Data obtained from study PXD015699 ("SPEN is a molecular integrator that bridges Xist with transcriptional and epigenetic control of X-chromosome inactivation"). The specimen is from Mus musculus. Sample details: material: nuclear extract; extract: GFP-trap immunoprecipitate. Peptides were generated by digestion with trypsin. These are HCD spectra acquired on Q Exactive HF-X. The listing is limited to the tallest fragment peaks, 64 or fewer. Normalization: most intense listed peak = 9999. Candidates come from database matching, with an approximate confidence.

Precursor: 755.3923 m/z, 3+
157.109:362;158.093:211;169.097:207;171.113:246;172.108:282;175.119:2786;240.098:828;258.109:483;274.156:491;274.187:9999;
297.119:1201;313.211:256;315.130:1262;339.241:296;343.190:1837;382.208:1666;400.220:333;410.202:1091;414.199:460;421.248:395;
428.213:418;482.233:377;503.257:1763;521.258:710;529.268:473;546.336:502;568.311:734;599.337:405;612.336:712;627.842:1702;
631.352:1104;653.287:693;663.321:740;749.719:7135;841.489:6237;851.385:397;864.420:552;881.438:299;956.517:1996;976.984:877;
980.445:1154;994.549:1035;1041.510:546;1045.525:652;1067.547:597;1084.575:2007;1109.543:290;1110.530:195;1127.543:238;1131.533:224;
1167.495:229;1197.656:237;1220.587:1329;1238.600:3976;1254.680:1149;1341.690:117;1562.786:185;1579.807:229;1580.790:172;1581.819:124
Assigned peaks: nothing assigned
Peptide call: unknown
Observed mass: 2263.155 Da